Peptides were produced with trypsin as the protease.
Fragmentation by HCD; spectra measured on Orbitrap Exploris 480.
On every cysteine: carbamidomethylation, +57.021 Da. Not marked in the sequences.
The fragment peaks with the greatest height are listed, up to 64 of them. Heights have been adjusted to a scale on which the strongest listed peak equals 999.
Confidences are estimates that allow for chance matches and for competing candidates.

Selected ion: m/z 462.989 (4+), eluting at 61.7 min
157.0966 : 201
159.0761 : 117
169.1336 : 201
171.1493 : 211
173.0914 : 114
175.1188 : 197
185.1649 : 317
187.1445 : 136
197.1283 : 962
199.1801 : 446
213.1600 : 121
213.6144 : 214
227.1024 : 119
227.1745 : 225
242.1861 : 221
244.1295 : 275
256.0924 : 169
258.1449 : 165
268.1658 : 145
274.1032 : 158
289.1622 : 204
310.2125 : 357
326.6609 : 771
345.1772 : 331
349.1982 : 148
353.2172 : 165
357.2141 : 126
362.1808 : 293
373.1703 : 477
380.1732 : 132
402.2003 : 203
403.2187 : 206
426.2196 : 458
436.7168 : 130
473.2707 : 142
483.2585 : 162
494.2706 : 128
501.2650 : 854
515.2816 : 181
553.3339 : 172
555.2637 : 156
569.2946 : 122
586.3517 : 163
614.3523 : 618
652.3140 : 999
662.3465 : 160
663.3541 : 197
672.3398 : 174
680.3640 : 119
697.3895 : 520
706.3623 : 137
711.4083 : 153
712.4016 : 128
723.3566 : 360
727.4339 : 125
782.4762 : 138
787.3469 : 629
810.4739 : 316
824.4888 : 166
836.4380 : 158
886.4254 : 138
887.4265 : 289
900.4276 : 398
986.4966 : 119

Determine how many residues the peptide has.
Residues: 17.

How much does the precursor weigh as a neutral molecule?
In daltons, 1847.927, from (m/z − 1.00728) × 4.

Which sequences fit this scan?
IGNDHSYLLLAPEHGGR
P(correct): 99%

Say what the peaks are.
y1 +R (175.1188), y3 +GG (289.1622), y4 +H (426.2196), y4^2 (213.6144), y5 +E (555.2637), y6 +P (652.3140), y6^2 (326.6609), y7 +A (723.3566), y7^2 (362.1808), y8 +L (836.4380), b7 (787.3469), b8 +L (900.4276)

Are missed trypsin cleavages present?
Count: 0.

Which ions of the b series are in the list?
b7 and b8.